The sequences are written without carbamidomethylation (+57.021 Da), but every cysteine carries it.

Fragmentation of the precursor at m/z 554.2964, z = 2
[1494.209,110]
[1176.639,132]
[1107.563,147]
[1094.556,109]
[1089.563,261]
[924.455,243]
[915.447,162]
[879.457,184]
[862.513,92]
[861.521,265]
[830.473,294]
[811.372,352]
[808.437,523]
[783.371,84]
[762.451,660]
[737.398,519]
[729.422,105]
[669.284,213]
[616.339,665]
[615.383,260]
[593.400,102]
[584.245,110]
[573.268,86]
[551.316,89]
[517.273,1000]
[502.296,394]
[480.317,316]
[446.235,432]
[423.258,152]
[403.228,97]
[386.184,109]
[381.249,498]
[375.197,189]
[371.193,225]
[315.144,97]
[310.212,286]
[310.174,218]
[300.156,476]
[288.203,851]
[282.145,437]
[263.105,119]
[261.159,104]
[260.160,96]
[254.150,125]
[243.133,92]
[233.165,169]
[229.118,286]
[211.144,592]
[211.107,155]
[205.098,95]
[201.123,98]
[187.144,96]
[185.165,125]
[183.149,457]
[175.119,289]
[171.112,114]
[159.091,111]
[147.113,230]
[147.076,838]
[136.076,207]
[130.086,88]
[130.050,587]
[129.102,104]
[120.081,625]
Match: (fo)-LSAAWQLYK
Match confidence: more likely than not, 80%
Other candidates: LS(fo)AAWQLYK - less likely, 10%
Observed mass: 1106.578 Da
Peak annotations for the leading candidate:
808.437	y(6)
737.398	y(5)
300.156	b(3)
282.145	b(3)-H2O
229.118	b(2)
147.113	y(1)
371.193	b(4)
310.174	y(2)
136.076	immonium Y
211.107	b(2)-H2O
423.258	y(3)
159.091	immonium W
386.184	int. AWQ
129.102	y(1)-H2O
201.123	a(2)
551.316	y(4)
130.086	y(1)-NH3

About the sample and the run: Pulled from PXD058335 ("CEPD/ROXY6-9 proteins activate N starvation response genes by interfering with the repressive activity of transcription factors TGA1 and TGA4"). This one is from Arabidopsis thaliana. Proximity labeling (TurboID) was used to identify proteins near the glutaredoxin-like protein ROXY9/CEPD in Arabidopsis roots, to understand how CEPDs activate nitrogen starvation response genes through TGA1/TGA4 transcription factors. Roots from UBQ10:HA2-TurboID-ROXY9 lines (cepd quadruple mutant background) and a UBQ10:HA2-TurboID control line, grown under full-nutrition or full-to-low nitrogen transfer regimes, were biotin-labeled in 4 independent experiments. Sample conditions: strain: Col-0; material: root; treatment: biotin 150 µM, 1 h; extract: streptavidin pull-down of biotinylated proteins. For digestion, trypsin was used. Data acquired on Q Exactive HF. Fragment m/z values are singly charged equivalents where a charge could be assigned, and as recorded otherwise.